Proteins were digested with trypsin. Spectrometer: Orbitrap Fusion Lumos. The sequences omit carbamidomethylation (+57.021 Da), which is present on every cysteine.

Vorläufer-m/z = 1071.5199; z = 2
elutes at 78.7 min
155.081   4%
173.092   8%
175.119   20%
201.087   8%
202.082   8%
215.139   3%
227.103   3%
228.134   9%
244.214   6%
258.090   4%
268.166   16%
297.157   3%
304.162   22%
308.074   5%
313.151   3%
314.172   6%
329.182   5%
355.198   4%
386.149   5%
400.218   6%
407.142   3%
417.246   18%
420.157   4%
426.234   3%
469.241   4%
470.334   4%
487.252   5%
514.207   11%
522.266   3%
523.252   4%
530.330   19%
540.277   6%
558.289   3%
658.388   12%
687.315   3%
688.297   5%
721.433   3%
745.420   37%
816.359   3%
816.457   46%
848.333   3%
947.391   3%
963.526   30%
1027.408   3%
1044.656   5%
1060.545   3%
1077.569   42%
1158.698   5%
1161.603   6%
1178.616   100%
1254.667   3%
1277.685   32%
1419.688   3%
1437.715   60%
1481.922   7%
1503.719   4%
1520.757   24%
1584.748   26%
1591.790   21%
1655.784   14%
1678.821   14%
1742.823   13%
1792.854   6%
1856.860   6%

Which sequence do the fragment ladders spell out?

Given a precursor m/z of 1071.5199 and a charge of 2+, the neutral mass equals 2141.025 Da.

Series: y; read from: C-terminus; start: water plus a proton (19.018):
y1 175.119: +156.101 = R
y2 304.162: +129.043 = E
y3 417.246: +113.084 = L/I
y4 530.330: +113.084 = L/I
y5 658.388: +128.058 = Q
y6 745.420: +87.032 = S
y7 816.457: +71.037 = A
y8 963.526: +147.069 = F
y9 1077.569: +114.043 = N
y10 1178.616: +101.047 = T
y11 1277.685: +99.069 = V
y12 1437.715: +160.030 = C(+57.02)
y13 1584.748: +147.033 = M(+15.99)
y14 1655.784: +71.036 = A
y15 1742.823: +87.039 = S
y16 1856.860: +114.037 = N
From: last y ion; to: whole peptide (MH+); difference: 285.17 = residues not identified by this step

The b ions, taken from the N-terminus, build up from a proton (1.007):
b2 173.092: +172.085 = tentatively A + T, order unknown
b4 400.218: +227.126 = tentatively A + R, or L/I + N, or Q + V, order unknown
b5 487.252: +87.034 = S
b6 558.289: +71.037 = A

The complement of y 1856.860 lies 113.09 from b 173.092: L/I

From these steps alone: <gap 172.085>LNSAM[+15.9949]CVTNFASQLLER. Read L as L or I.

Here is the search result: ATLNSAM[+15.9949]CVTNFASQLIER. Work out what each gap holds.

172.085 Da is AT, whose residues add up to 172.085.
Total: 2141.025 Da calculated, 2141.025 Da from the precursor.

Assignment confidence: confident, 99%
Fragment annotation:
mz,ion
175.119,y1
304.162,y2
417.246,y3
530.330,y4
658.388,y5
745.420,y6
816.457,y7
963.526,y8
1077.569,y9
1178.616,y10
1277.685,y11
1437.715,y12
1584.748,y13
1655.784,y14
1742.823,y15
1856.860,y16
173.092,b2
400.218,b4
487.252,b5
558.289,b6
1060.545,y9-NH3
1520.757,y13-CH4SO
1591.790,y14-CH4SO
1678.821,y15-CH4SO
1792.854,y16-CH4SO
155.081,b2-H2O
268.166,b3-H2O
469.241,b5-H2O
540.277,b6-H2O
687.315,b7-H2O
688.297,b7-NH3
848.333,b8-NH3
947.391,b9-NH3
202.082,NS internal
215.139,TL internal
228.134,LN internal
308.074,M[+15.9949]C internal
329.182,TLN internal
407.142,M[+15.9949]CV internal
420.157,NSAM[+15.9949] internal